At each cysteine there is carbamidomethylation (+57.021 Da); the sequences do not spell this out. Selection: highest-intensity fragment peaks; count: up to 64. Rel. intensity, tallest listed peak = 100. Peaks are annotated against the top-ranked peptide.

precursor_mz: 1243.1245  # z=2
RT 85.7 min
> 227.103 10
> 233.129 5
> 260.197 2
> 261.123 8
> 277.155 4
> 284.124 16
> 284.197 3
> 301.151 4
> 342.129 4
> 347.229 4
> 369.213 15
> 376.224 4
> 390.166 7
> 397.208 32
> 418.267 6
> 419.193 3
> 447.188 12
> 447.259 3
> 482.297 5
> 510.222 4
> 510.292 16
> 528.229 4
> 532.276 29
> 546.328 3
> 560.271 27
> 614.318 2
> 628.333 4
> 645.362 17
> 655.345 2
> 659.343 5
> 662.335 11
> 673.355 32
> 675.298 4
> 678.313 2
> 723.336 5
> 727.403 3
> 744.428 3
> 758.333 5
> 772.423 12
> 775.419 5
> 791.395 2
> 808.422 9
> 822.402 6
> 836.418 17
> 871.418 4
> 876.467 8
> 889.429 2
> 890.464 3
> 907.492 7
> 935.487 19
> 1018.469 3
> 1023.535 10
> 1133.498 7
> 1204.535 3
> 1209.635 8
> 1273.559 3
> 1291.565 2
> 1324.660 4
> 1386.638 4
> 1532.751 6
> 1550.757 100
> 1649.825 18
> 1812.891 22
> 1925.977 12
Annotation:
260.197 y2 +IK
347.229 y3 +S
418.267 y4 +A
662.335 y6 +ED
775.419 y7 +I
876.467 y8 +T
1023.535 y9 +F
1209.635 y11 +SV
1324.660 y12 +D
1550.757 y14 +PE
1649.825 y15 +V
1812.891 y16 +Y
1925.977 y17 +I
261.123 b2 +YP
390.166 b3 +E
447.188 b4 +G
560.271 b5 +I
673.355 b6 +I
836.418 b7 +Y
935.487 b8 +V
1532.751 y14-H2O
655.345 b6-H2O
233.129 a2
419.193 a4
532.276 a5
645.362 a6
808.422 a7
907.492 a8
227.103 internal PE
277.155 internal IY
284.124 internal PEG
284.197 internal GII
342.129 internal PED
376.224 internal IYV
397.208 internal PEGI
447.259 internal GIIY
510.292 internal PEGII
528.229 internal PEDSV
675.298 internal PEDSVF
Top candidate: YPEGIIYVPEDSVFTIEDASIK [99%]
Mods: none | Calculated mass: 2484.2312 Da | Share of listed intensity explained: 82% | Cleavages seen: 16 of 21 | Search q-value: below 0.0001 | Stretches of unproven order: Y1-P2, P9-E10, S12-V13, E17-D18, I21-K22

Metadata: Taxonomy: Entamoeba histolytica HM-1:IMSS. Sample details: strain: HM-1:IMSS; material: trophozoites; genotype: HA-EhRacM overexpression; treatment: DSP crosslinking; medium: BIS medium; extract: anti-HA co-immunoprecipitation eluate. Protein digestion was performed with trypsin. Acquired on Orbitrap Fusion Lumos.